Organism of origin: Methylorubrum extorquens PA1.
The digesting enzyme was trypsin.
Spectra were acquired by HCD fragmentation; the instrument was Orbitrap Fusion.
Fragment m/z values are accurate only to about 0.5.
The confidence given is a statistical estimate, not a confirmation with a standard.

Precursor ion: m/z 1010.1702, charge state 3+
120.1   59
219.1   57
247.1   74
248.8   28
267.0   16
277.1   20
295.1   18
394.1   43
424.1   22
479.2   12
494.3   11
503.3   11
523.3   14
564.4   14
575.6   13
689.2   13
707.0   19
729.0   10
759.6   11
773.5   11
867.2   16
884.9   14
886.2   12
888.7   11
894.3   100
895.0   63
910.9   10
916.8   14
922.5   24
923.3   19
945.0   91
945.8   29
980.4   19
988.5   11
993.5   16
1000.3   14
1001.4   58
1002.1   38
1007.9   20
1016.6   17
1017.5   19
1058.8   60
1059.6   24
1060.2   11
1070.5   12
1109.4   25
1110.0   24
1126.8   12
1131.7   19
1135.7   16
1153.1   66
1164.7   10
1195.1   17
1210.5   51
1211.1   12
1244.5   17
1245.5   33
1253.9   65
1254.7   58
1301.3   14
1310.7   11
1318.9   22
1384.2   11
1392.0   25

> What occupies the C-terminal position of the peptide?
Arginine, i.e. R.

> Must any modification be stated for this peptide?
No modifications to list.

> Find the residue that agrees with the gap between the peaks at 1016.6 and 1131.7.
Difference 115.1, in line with aspartate (D) (residue mass 115.0).

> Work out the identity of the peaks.
| m/z | ion |
|---|---|
| 689.2 | y5 |
| 888.7 | y7 +QA |
| 1016.6 | y8 +K |
| 1131.7 | y9 +D |
| 759.6 | y13^2 |
| 894.3 | y16^2 +PTA |
| 945.0 | y17^2 +T |
| 1001.4 | y18^2 +L |
| 1058.8 | y19^2 +D |
| 1109.4 | y20^2 +T |
| 1210.5 | y22^2 +DS |
| 1253.9 | y23^2 +S |
| 1392.0 | y25^2 +FE |
| 247.1 | b2 +VF |
| 394.1 | b3 +F |
| 523.3 | b4 +E |
| 219.1 | a2 |
| 120.1 | imm(F) |

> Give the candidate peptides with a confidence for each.
#1 VFFESDSTDLTPTATATLDKQASWLQR (prob. 99%)

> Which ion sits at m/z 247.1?
That's b2 at m/z 247.1, in other words the first 2 residues (VF), charge 1+.

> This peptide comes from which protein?
Peptidoglycan-associated lipoprotein (pal, A0AAX3WF52), residues 62 to 88.